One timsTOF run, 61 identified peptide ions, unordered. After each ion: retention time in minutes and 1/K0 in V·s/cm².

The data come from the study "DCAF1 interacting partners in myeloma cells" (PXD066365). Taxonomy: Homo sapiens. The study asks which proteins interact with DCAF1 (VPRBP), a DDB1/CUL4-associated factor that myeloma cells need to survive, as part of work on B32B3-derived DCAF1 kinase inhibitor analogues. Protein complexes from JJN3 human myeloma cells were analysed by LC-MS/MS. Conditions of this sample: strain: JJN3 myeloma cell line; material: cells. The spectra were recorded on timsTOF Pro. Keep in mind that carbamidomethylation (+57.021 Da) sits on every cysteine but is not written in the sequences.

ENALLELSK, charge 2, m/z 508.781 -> 1/K0 0.828, RT 64.2 min
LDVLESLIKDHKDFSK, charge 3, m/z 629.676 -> 1/K0 0.884, RT 82.5 min
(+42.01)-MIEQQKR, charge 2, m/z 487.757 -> 1/K0 0.834, RT 34.6 min
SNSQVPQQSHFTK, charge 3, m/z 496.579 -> 1/K0 0.766, RT 33.2 min
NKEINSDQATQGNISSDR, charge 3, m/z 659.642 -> 1/K0 0.822, RT 36.5 min
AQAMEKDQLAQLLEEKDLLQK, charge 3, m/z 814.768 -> 1/K0 1.033, RT 88.9 min
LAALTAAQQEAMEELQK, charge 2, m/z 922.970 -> 1/K0 1.105, RT 90.2 min
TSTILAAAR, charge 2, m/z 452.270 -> 1/K0 0.775, RT 42.4 min
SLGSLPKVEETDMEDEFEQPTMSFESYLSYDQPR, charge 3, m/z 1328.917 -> 1/K0 1.192, RT 107.3 min
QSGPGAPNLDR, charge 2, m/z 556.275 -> 1/K0 0.841, RT 38.7 min
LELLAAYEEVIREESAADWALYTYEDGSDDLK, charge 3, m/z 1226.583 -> 1/K0 1.169, RT 117.3 min
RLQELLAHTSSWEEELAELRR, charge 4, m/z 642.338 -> 1/K0 0.898, RT 93.8 min
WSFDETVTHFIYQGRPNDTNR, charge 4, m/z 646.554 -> 1/K0 0.873, RT 94.2 min
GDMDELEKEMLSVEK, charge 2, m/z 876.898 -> 1/K0 1.102, RT 92.2 min
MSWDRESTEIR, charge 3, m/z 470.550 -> 1/K0 0.761, RT 51.7 min
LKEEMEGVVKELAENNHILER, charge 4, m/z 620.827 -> 1/K0 0.857, RT 88.1 min
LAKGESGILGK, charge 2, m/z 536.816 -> 1/K0 0.873, RT 36.2 min
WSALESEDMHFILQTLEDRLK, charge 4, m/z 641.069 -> 1/K0 0.880, RT 110.1 min
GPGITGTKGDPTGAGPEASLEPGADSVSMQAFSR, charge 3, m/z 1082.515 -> 1/K0 1.062, RT 84.9 min
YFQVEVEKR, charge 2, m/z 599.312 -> 1/K0 0.913, RT 46.2 min
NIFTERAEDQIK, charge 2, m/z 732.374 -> 1/K0 1.030, RT 58.1 min
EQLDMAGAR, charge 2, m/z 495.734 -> 1/K0 0.805, RT 40.3 min
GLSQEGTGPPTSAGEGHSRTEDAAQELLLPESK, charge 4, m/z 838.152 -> 1/K0 0.987, RT 71.7 min
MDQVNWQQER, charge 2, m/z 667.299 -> 1/K0 0.920, RT 50.5 min
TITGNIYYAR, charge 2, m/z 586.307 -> 1/K0 0.914, RT 55.3 min
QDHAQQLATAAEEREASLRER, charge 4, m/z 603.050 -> 1/K0 0.853, RT 56.9 min
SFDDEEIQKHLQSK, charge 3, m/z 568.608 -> 1/K0 0.800, RT 52.6 min
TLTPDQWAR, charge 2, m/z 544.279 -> 1/K0 0.851, RT 57.2 min
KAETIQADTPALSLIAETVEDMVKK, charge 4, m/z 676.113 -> 1/K0 0.906, RT 111.0 min
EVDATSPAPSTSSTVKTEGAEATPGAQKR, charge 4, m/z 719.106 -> 1/K0 0.942, RT 44.7 min
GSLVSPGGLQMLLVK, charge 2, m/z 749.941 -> 1/K0 1.023, RT 99.1 min
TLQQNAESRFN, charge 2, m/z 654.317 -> 1/K0 0.921, RT 44.4 min
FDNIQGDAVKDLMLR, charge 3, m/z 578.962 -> 1/K0 0.802, RT 86.5 min
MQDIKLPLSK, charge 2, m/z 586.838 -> 1/K0 0.890, RT 61.9 min
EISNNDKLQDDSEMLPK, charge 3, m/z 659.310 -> 1/K0 0.868, RT 59.6 min
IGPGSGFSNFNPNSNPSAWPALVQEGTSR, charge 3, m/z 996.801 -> 1/K0 1.033, RT 99.7 min
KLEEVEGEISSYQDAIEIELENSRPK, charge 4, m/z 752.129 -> 1/K0 0.980, RT 99.3 min
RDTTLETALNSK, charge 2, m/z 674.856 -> 1/K0 0.963, RT 44.8 min
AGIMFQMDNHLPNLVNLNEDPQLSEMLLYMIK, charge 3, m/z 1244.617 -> 1/K0 1.150, RT 117.5 min
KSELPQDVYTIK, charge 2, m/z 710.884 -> 1/K0 0.968, RT 57.5 min
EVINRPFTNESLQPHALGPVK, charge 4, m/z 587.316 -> 1/K0 0.878, RT 69.6 min
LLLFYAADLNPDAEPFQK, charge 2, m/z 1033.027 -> 1/K0 1.203, RT 106.2 min
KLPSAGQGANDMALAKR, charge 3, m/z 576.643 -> 1/K0 0.862, RT 43.5 min
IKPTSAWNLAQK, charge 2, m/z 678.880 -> 1/K0 0.944, RT 52.5 min
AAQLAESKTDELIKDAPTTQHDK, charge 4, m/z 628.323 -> 1/K0 0.885, RT 53.3 min
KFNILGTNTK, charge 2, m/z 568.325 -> 1/K0 0.884, RT 47.0 min
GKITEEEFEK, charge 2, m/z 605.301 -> 1/K0 0.886, RT 38.6 min
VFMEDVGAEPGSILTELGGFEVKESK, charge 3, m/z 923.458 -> 1/K0 1.102, RT 107.6 min
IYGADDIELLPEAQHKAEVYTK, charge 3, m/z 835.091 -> 1/K0 0.952, RT 82.9 min
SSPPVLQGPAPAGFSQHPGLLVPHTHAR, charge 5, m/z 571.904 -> 1/K0 0.864, RT 72.0 min
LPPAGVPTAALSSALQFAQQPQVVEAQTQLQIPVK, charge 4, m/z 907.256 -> 1/K0 1.075, RT 110.8 min
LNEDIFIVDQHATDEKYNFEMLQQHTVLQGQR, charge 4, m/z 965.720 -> 1/K0 1.094, RT 94.2 min
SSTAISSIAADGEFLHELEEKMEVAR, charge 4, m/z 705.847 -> 1/K0 0.950, RT 106.6 min
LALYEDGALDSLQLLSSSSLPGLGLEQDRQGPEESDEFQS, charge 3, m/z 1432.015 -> 1/K0 1.243, RT 114.1 min
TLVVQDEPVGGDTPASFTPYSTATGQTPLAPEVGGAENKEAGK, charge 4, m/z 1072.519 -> 1/K0 1.118, RT 92.4 min
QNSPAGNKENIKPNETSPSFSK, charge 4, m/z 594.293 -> 1/K0 0.859, RT 40.7 min
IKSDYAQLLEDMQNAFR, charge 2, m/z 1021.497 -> 1/K0 1.171, RT 104.6 min
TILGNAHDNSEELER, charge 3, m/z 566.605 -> 1/K0 0.837, RT 48.8 min
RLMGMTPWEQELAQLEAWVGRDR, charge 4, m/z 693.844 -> 1/K0 0.886, RT 111.2 min
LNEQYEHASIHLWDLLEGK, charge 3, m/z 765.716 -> 1/K0 0.937, RT 96.7 min
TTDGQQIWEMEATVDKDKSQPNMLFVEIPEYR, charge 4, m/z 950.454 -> 1/K0 1.051, RT 101.8 min